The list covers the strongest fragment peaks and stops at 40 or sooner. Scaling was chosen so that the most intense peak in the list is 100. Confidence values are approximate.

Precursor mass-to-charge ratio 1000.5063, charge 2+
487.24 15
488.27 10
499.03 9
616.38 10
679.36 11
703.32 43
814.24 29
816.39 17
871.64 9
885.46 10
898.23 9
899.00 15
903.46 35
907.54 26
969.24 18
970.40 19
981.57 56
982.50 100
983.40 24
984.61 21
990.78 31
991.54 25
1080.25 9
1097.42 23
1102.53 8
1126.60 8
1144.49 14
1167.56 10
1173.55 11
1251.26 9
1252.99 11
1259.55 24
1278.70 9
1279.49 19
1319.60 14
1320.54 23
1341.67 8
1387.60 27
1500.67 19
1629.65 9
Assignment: (cam)-GQQEIQDQLSLSEALQR, probability 0.35; or GQQE(cam)IQDQLSLSEALQR, probability 0.30; or anything else, probability 0.35
Peak assignments (top candidate): 487.24 y4, 616.38 y5, 703.32 y6, 816.39 y7, 885.46 y8-H2O, 903.46 y8, 1097.42 b9, 1126.60 y10-H2O, 1144.49 y10, 1259.55 y11, 1279.49 b11-H2O, 1387.60 y12, 1500.67 y13, 1629.65 y14

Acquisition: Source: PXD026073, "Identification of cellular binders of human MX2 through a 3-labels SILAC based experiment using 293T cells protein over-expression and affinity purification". Sample origin: Homo sapiens. Recorded for this sample: strain: 293T; material: cell lysate; extract: streptavidin affinity purification. Protein cleavage by trypsin. Mass spectrometer: LTQ Orbitrap Velos. Fragment tolerance: 0.5 m/z.